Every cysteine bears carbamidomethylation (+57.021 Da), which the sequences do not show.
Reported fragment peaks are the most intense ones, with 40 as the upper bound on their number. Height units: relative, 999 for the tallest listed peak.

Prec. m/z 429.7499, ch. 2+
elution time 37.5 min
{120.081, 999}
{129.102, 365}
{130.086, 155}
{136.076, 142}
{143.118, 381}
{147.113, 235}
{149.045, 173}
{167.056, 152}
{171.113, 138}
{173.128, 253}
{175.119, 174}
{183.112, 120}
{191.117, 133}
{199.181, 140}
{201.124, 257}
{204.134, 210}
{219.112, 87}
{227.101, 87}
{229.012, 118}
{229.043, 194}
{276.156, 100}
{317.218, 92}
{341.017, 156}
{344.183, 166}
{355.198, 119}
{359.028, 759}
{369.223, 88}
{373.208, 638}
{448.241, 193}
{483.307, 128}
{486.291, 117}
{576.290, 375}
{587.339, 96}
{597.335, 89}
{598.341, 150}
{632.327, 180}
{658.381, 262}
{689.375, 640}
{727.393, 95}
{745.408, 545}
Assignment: LSATLPEK
Assignment confidence: 0.99
Could also be: n/a
PTMs: none; Molecular formula: C38H67N9O13; Bond coverage: 7 of 7; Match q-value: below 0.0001; From protein: Ethanolamine-phosphate phospho-lyase (ETNPPL, Q8TBG4); Residues: 95-102; Taxon: Homo sapiens; Measured neutral mass: 857.485 Da
Peak annotations: 129.10 [y1-H2O] | 130.09 [y1-NH3] | 147.11 [y1] | 173.13 [a2] | 183.11 [b2-H2O] | 201.12 [b2] | 276.16 [y2] | 355.20 [b4-H2O] | 373.21 [b4] | 486.29 [b5] | 587.34 [y5] | 658.38 [y6] | 727.39 [y7-H2O] | 745.41 [y7]

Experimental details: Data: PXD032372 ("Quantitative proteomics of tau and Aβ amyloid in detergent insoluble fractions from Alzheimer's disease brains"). Species of origin: Homo sapiens. The sample: material: frontal cortex; clinical group: Alzheimer's disease. enzyme=trypsin. Acquired on Orbitrap Eclipse with HCD.